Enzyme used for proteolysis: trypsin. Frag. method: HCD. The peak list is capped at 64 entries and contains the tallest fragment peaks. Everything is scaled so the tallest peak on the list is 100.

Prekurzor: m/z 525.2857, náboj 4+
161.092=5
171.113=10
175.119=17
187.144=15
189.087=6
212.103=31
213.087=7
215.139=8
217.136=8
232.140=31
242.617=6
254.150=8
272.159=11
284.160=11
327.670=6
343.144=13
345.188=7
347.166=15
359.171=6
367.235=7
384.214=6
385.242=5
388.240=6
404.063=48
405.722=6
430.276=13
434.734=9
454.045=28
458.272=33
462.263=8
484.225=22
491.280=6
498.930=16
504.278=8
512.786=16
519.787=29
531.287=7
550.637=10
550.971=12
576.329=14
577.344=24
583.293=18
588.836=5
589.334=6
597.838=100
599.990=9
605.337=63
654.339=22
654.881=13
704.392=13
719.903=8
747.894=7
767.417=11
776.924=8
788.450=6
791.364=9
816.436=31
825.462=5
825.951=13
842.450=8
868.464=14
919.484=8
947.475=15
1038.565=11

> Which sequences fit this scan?
RSTIFPNMIGLTIAVHN(deam)GR
Confidence: 0.99

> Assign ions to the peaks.
- y1, 175.12
- y2, 232.14
- y3, 347.17
- y4, 484.23
- y4 2+, 242.62
- y5, 583.29
- y6, 654.34
- y6 2+, 327.67
- y7, 767.42
- y7 2+, 384.21
- y8, 868.46
- y8 2+, 434.73
- y9 2+, 491.28
- y10, 1038.57
- y10 2+, 519.79
- y11 2+, 576.33
- b3, 345.19
- b4, 458.27
- b5, 605.34
- b7, 816.44
- b8, 947.48
- y17-NH3 2+, 919.48
- a4, 430.28
- a5, 577.34
- int. ST-CO, 161.09
- int. IG, 171.11
- int. TI-CO, 187.14
- int. ST, 189.09
- int. PN, 212.10
- int. TI, 215.14
- int. GLT-H2O, 254.15
- int. GLT, 272.16
- int. PNM, 343.14
- int. FPN, 359.17
- int. IGLT, 385.24

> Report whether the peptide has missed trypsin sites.
Number missed: 1, directly after R1.

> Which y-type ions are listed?
y1, y2, y3, y4, y5, y6, y7, y8, y9, y10 and y11.

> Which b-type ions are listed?
b3, b4, b5, b7 and b8.

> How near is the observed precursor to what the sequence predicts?
m/z calculated: 525.2861. Resulting error: -0.8 ppm.